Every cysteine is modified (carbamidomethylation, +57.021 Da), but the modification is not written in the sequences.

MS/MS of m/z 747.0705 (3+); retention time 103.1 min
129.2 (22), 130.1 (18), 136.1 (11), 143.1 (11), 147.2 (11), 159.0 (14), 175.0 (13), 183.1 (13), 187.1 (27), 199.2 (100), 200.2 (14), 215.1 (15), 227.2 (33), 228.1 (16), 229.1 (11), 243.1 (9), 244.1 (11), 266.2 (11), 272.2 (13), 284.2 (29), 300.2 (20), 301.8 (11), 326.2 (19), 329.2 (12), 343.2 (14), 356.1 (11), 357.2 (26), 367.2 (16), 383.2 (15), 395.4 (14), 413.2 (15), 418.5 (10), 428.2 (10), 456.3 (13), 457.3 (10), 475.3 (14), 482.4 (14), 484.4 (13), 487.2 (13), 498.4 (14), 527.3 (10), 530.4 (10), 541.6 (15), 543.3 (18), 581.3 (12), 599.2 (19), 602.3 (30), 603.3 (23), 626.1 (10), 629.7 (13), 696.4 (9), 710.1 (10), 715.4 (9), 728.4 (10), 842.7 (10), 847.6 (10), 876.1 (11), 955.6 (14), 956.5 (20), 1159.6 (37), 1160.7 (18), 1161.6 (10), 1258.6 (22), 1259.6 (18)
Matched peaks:
  199.2 a2
  1159.6 y10
  227.2 b2
  284.2 y2
  1258.6 y11
  300.2 y5++
  599.2 y5
  1259.6 y11 isotope
  1160.7 y10 isotope
  413.2 b4
  383.2 y3
  482.4 b10-H2O++
  955.6 y8
  498.4 a5
  484.4 y4
  629.7 y11++
  581.3 y5-H2O
  356.1 b3
  266.2 y2-H2O
  147.2 y1
  728.4 y6
Top candidate: LIEGLLDAGVVGFNLEDTVHK, confident, 99%
Mods: none | Theoretical neutral mass: 2238.1896 Da | Explained intensity: 43% | Bonds covered: 12 of 20 | Protein match: Transferase (MSMEG_0422, A0QPJ7) | Organism: Mycolicibacterium smegmatis

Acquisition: organism=Mycolicibacterium smegmatis. Recorded for this sample: material: whole cells; medium: Middlebrook 7H9; time: mid-exponential phase (OD600 0.8); genotype: nagA deletion mutant. Proteolysis: trypsin. Instrument used: Orbitrap Fusion. MS2 resolution: low (0.5 m/z tolerance).